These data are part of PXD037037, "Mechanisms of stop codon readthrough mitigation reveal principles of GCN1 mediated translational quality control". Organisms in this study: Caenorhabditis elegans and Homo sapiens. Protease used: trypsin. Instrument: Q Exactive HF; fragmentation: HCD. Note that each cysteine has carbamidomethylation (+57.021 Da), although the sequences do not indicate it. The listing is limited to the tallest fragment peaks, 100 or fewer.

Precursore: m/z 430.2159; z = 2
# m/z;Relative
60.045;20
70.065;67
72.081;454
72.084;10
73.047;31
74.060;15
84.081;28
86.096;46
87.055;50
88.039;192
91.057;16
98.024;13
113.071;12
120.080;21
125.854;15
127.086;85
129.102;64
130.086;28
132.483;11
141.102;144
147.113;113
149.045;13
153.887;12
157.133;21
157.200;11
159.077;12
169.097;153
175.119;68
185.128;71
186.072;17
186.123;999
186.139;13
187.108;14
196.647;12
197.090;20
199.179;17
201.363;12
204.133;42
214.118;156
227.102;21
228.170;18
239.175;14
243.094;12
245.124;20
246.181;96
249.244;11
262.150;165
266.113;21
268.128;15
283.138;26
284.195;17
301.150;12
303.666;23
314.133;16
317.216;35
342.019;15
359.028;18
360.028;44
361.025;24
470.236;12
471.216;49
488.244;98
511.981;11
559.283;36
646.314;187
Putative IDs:
* NVSAPESR - 98%
Mods: none; Elemental formula: C34H58N12O14; Calculated mass: 858.4195 Da; Explained intensity: 68%; Cleavages seen: 5 of 7; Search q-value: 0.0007; Protein: Large ribosomal subunit protein mL44 (MRPL44, Q9H9J2); Order not fixed by the main ion series: N1-V2, P5-E6
Fragment ions:
60.05 imm S
70.07 imm P
72.08 imm V
87.06 a1
141.10 internal AP-CO
159.08 internal SA
169.10 internal AP
175.12 y1
186.12 a2
187.11 internal VS
197.09 b2-NH3
214.12 b2
227.10 internal PE
245.12 y2-NH3
262.15 y2
283.14 b3-H2O
301.15 b3
314.13 internal PES
470.24 y4-H2O
471.22 y4-NH3
488.24 y4
559.28 y5
646.31 y6